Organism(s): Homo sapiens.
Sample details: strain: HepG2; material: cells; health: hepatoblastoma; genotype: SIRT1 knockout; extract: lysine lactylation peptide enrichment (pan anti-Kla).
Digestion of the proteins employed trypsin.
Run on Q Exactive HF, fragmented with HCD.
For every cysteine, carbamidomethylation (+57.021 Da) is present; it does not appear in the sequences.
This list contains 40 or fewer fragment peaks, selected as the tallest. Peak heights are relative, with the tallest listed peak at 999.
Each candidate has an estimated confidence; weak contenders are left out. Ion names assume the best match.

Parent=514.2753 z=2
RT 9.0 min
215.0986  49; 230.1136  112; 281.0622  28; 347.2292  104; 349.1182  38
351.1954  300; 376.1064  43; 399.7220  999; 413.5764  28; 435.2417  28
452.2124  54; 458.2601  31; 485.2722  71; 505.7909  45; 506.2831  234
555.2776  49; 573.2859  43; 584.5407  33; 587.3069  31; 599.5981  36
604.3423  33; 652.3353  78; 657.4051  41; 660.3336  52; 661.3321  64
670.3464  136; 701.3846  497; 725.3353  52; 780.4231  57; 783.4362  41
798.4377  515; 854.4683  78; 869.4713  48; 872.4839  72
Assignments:
b3: 230.1136
y2: 347.2292
y5++: 351.1954
y6++: 399.7220
y7++: 435.2417
int. PPQE: 452.2124
y3-H2O: 458.2601
int. PQEK(+72.02): 555.2776
y4-NH3: 587.3069
int. PPQEK(+72.02): 652.3353
y5: 701.3846
y6-H2O: 780.4231
y6: 798.4377
y7: 869.4713
Top candidate: SAAPPQEK(+72.02)K (confidence 0.80); SAAPPQEKK(+72.02) (confidence 0.05)
Too few site-determining ions to place the modification firmly.
Taxon: Homo sapiens
Neutral mass: 1026.536 Da